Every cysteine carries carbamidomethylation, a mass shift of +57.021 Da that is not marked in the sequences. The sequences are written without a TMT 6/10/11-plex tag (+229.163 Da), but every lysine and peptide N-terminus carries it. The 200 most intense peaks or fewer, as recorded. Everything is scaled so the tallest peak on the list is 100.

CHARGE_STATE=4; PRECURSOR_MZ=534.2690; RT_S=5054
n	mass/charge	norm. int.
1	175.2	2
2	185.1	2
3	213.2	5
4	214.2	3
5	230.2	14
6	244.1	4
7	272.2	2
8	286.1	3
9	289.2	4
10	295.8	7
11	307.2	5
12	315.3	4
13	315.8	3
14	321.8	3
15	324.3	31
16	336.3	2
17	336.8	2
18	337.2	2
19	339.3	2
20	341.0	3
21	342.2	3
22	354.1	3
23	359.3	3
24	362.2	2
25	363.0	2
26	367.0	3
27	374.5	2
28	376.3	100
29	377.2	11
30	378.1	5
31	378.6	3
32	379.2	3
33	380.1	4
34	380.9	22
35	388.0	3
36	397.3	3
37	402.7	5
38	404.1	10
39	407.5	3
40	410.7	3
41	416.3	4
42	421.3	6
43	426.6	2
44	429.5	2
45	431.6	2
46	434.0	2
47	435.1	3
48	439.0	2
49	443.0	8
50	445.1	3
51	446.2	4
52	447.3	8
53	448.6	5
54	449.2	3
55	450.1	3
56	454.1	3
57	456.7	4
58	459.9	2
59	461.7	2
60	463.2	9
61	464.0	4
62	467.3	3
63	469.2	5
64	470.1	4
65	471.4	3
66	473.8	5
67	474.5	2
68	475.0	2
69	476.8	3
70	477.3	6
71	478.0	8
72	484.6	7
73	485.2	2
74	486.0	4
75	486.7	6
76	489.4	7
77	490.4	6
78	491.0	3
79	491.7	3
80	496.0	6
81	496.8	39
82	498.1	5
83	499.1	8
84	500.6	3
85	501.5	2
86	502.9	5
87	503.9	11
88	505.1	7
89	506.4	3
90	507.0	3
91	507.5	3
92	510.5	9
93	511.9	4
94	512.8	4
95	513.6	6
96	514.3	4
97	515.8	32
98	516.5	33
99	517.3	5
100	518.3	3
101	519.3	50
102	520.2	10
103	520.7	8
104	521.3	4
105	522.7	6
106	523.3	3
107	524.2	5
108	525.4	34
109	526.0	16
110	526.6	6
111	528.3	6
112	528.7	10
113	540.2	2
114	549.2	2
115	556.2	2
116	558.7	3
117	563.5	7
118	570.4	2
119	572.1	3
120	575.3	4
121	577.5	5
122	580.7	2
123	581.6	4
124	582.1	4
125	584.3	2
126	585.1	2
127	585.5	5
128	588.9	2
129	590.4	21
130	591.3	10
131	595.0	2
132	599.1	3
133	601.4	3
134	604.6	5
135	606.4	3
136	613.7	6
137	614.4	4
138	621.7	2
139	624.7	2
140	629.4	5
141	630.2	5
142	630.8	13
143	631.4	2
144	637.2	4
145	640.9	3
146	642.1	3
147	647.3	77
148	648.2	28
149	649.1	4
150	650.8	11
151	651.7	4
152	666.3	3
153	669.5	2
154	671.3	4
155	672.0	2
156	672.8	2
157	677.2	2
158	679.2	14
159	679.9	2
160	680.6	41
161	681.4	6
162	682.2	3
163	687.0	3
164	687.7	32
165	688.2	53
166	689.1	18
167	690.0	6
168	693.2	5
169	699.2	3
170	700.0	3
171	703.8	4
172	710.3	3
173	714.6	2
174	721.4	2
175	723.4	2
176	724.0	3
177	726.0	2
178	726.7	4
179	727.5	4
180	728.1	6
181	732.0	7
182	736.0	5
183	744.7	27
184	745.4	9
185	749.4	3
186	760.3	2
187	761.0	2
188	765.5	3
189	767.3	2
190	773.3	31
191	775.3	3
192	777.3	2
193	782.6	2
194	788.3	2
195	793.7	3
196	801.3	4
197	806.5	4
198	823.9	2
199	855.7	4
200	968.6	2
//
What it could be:
1. FAAAGLDFHSLQQDDNR (confidence 90%)
Modified residues: only the fixed ones
Elemental formula: C90[13C]4H141N26[15N]O30
Calculated mass: 2133.0442 Da
Mass error: +1.3 ppm
Explained intensity: 33%
Cleavages seen: 7 of 16
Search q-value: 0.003
From protein: ATP phosphoribosyltransferase (hisG, B1X5W0)
Neutral mass: 2133.047 Da
Ions assigned: y2 289.2; y5^2+ or b5^2+ 324.3; b6^2+ 380.9; y3 404.1; y12^3+ 496.8; y13^3+ 515.8; b3 or y4 519.3; b4 590.4; b4 isotope 591.3; y5 647.3; y5 isotope 648.2; b11^2+ 680.6; y11^2+ 688.2; b12^2+ or y12^2+ 744.7; y13^2+ 773.3

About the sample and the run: Biological source: Paulinella chromatophora. Experimental condition: material: cells; channels: 10 differential centrifugation fractions plus whole cell lysate. Proteins were proteolysed with trypsin. Mass spectrometer Orbitrap Fusion Lumos, fragmentation CID. Fragment m/z values are accurate only to about 0.5.